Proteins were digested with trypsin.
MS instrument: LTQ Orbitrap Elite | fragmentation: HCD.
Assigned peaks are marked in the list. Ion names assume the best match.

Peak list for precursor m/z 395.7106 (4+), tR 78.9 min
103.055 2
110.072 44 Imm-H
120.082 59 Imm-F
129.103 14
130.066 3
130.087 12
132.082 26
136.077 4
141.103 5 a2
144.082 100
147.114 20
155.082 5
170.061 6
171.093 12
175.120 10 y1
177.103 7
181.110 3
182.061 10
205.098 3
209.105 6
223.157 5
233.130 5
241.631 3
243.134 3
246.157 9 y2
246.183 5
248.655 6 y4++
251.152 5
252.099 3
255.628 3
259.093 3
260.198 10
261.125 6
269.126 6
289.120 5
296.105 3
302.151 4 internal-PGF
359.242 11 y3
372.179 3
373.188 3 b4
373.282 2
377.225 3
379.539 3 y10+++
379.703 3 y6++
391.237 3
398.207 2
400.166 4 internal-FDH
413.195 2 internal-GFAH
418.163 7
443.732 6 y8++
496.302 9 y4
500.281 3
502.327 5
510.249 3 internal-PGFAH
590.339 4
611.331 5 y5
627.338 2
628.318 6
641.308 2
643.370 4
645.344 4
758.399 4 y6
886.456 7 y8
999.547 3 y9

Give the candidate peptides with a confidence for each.
1. APGFAHLGAFDHIAR (confidence 99%)

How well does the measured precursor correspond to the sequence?
With a calculated m/z of 395.7087, the error comes to +4.9 ppm.